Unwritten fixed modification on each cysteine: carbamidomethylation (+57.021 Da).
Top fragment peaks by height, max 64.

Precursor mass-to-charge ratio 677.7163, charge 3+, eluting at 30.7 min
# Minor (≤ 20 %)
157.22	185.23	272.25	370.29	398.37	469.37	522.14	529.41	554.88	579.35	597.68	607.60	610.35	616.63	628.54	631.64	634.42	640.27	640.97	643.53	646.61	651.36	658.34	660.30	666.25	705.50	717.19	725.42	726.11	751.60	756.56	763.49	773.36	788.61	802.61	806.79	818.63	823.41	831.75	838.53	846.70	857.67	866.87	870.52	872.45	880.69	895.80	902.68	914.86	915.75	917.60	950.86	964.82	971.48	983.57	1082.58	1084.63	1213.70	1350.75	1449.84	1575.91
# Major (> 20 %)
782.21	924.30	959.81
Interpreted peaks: y2 (272.25) | y4 (529.41) | y5 (628.54) | y6 (756.56) | y7 (870.52) | y8 (983.57) | y9 (1084.63) | y10 (1213.70) | y10++ (607.60) | y11 (1350.75) | y12 (1449.84) | y12++ (725.42) | y13++ (782.21) | y14++ (831.75) | y16++ (895.80) | y17++ (924.30) | y17+++ (616.63) | y18++ (959.81) | y18+++ (640.27) | b2 (185.23) | b5 (370.29) | b6 (469.37) | b9 (818.63) | b17++ (880.69) | y17-NH3++ (915.75)
Match: LAGGAVLVHETLNQVKEPR (confidence 99%)
Formula: C89H151N27O27 | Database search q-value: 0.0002 | Order not fixed by the main ion series: G4-A5, K16-E17, P18-R19

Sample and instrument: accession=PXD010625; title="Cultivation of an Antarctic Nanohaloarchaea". Recorded for this sample: run type: fraction series; organism: Candidatus Nanohaloarchaeum antarcticus with Halorubrum lacusprofundi (enrichment co-culture); material: cells (whole cell protein extract); extract: SDS-PAGE gel slice, in-gel trypsin digest; fraction: gel slice below 52 kDa. Proteolysis: trypsin. Tandem mass spectra were obtained on Orbitrap Fusion Lumos. The fragment scans are low resolution (about ±0.5 m/z).